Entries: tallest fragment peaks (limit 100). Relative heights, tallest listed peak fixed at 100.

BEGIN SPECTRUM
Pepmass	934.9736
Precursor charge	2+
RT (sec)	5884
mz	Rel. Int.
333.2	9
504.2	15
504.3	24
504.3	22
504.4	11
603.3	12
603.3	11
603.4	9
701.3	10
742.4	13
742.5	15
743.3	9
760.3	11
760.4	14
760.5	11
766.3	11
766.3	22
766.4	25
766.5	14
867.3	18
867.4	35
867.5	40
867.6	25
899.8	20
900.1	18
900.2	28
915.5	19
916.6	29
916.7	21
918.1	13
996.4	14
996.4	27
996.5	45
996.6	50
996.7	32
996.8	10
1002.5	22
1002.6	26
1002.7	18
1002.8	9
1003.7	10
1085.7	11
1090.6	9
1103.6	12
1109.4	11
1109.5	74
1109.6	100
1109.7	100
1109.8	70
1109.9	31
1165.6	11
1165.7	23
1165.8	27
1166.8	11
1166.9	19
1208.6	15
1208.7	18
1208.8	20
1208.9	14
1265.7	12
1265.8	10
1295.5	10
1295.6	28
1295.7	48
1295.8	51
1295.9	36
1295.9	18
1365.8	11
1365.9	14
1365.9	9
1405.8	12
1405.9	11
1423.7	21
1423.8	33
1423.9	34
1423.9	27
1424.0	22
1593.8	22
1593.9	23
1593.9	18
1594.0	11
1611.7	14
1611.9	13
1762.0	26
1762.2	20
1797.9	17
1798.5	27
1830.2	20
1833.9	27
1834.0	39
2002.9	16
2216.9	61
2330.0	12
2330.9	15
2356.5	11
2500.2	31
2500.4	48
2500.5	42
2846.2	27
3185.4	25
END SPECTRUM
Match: FQGIQSVLETYVGNDAK
ID confidence: 90%
Close rivals: none
Modifications: none; Molecular formula: C83H129N21O28; Calculated mass: 1867.9316 Da; Error: +0.6 ppm; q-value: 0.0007; Protein: Lipoprotein (TS59_0548, A0AAE2JSU1); Protein positions: 445-461; Precursor neutral mass: 1867.933 Da
Fragment assignments:
  333.2 b3 or y3
  504.3 y5
  603.3 y6
  742.5 b7-H2O
  760.4 b7
  766.4 y7
  867.5 y8
  996.6 y9
  1002.6 b9
  1085.7 b10-H2O
  1103.6 b10
  1109.7 y10
  1208.8 y11
  1295.8 y12
  1365.9 b12
  1405.8 b13-NH3 or y13-H2O
  1423.9 y13
  1593.9 y15

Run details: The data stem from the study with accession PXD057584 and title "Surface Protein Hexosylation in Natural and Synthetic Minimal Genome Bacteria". The study covers Mycoplasmoides genitalium G37 and Mycoplasma mycoides subsp. capri str. GM12. The proteins were cleaved with trypsin. Data acquired on LTQ Orbitrap Velos Pro. The fragment scans are low resolution (about ±0.5 m/z).